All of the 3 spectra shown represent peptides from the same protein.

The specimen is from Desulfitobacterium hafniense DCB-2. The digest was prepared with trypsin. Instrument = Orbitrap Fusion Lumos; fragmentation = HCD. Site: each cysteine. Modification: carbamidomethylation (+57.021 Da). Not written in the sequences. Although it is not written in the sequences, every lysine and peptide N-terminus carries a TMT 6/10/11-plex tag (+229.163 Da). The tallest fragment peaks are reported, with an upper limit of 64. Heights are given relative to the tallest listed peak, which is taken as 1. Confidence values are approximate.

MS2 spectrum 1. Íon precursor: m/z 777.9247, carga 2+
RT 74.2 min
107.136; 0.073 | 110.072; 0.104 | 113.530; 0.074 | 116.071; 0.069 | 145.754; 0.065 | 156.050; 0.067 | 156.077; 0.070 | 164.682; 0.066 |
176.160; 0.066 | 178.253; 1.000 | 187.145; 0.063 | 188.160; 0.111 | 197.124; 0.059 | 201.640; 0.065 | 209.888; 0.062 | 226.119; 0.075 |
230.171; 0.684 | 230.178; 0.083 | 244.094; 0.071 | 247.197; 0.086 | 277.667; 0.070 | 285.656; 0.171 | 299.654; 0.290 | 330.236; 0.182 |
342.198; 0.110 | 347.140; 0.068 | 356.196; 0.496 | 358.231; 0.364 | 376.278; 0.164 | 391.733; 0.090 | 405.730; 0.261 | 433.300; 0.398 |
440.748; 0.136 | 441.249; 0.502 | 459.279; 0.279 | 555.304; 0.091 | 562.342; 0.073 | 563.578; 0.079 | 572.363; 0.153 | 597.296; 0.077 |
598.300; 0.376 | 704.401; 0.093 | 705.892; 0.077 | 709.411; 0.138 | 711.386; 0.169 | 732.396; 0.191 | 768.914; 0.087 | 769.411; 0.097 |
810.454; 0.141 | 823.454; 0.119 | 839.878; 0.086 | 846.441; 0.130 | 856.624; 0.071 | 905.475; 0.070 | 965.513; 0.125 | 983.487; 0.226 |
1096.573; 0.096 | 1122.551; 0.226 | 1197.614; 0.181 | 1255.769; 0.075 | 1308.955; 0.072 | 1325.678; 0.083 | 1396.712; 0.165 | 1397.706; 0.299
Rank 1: QTICNFEGK
Confidence: 99%
Not ruled out: none found
Peak annotations: 376.278 = y1 | 433.300 = y2 | 562.342 = y3 | 709.411 = y4 | 823.454 = y5 | 983.487 = y6 | 1096.573 = y7 | 1197.614 = y8 | 358.231 = b1 | 459.279 = b2 | 572.363 = b3 | 732.396 = b4 | 846.441 = b5 | 1122.551 = b7 | 330.236 = a1 | 704.401 = a4 | 768.914 = precursor-H2O^2 | 769.411 = precursor-NH3^2 | 230.171 = tag ion

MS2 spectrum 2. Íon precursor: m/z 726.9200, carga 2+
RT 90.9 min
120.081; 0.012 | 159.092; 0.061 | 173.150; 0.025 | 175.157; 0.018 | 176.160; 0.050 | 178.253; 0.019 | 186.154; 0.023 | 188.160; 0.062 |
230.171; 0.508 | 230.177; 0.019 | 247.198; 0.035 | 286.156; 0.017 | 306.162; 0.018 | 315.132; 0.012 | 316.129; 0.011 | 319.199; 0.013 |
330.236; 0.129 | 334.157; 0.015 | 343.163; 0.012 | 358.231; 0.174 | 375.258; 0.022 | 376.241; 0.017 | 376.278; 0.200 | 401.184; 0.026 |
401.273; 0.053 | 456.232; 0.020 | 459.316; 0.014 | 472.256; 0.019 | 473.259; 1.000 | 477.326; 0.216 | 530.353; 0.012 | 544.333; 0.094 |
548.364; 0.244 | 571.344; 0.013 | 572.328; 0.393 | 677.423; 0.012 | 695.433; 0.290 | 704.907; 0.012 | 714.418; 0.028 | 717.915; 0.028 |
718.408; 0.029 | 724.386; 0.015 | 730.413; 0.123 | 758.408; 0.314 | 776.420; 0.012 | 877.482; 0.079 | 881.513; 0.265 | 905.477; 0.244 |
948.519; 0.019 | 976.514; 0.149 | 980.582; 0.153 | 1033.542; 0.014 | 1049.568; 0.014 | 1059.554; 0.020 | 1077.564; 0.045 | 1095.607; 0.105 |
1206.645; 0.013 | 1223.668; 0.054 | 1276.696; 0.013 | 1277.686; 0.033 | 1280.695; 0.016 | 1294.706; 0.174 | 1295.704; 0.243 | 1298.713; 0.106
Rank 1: QDVWFATK
Confidence: 99%
Not ruled out: none found
Peak annotations: 376.278 = y1 | 477.326 = y2 | 548.364 = y3 | 695.433 = y4 | 881.513 = y5 | 980.582 = y6 | 1095.607 = y7 | 358.231 = b1 | 473.259 = b2 | 572.328 = b3 | 758.408 = b4 | 905.477 = b5 | 976.514 = b6 | 1077.564 = b7 | 459.316 = y2-H2O | 530.353 = y3-H2O | 677.423 = y4-H2O | 456.232 = b2-NH3 | 1059.554 = b7-H2O | 330.236 = a1 | 544.333 = a3 | 730.413 = a4 | 877.482 = a5 | 948.519 = a6 | 1049.568 = a7 | 717.915 = precursor-H2O^2 | 718.408 = precursor-NH3^2 | 286.156 = int(VW) | 306.162 = int(WF-CO) | 334.157 = int(WF) | 401.184 = int(DVW) | 120.081 = imm. F | 159.092 = imm. W | 230.171 = tag ion

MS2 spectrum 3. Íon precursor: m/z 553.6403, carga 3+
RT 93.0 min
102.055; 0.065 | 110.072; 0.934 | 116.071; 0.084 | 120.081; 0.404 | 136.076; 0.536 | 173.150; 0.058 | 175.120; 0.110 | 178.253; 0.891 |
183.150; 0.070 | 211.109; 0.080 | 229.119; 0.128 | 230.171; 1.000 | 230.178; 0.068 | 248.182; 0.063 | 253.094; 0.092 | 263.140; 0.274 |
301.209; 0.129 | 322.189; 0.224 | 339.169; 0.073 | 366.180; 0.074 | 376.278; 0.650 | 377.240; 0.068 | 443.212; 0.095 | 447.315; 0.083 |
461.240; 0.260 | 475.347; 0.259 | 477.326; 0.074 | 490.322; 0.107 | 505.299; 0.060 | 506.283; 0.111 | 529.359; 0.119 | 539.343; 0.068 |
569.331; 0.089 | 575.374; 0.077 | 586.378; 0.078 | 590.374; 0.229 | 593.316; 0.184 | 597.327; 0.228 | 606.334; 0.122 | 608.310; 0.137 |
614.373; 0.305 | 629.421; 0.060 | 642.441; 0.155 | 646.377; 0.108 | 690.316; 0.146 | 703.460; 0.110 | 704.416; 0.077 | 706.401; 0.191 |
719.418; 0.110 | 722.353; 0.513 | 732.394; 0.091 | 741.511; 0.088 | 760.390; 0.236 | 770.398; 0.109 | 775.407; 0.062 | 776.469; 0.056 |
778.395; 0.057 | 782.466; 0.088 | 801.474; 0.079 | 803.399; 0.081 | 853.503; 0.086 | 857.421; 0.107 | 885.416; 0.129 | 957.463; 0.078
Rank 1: ACFNYALDVK
Confidence: 99%
Not ruled out: none found
Peak annotations: 376.278 = y1 | 475.347 = y2 | 590.374 = y3 | 703.460 = y4 | 301.209 = b1 | 461.240 = b2 | 608.310 = b3 | 722.353 = b4 | 885.416 = b5 | 857.421 = a5 | 120.081 = imm. F | 136.076 = imm. Y | 230.171 = tag ion

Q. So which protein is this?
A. Isocitrate dehydrogenase [NADP] (Dhaf_1523, B8FP50).

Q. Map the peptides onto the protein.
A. QTICNFEGK (166-174), ACFNYALDVK (193-202), QDVWFATK (203-210).

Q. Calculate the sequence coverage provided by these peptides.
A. Of 403 residues, they cover 27 (7%).